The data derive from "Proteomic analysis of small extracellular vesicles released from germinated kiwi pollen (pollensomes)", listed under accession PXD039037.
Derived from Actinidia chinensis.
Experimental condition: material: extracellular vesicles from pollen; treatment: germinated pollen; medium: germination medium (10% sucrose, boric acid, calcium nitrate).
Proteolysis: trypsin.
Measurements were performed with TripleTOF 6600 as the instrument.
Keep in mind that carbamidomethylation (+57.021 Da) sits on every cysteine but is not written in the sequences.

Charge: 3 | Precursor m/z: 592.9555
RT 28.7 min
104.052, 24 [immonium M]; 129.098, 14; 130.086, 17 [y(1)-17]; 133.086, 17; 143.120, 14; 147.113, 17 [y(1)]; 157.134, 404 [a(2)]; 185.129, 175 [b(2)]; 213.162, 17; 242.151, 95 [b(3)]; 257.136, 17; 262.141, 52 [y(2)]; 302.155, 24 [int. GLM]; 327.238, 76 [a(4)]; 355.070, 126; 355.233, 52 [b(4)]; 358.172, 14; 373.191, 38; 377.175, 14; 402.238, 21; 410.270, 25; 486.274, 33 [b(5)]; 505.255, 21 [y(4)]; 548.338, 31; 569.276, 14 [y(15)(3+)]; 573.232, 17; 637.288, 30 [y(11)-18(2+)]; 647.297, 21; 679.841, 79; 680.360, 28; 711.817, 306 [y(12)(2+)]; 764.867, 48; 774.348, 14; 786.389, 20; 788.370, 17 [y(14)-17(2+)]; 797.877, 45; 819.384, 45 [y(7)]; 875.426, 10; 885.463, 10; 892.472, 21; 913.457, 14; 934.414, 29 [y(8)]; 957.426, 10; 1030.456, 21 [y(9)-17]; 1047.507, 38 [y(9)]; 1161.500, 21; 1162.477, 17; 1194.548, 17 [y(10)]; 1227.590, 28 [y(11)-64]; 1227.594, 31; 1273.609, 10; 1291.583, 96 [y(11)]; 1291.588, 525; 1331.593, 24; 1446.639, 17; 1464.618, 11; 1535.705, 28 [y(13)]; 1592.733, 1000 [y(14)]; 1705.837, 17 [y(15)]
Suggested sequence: AIGLMPM(ox)IDQGEKDDK
Conf.: 99%
PTMs: oxidation on M7; Chemical formula: C74H125N19O27S2; Theoretical neutral mass: 1775.8434 Da; Explained intensity: 67%; Bonds covered: 12 of 15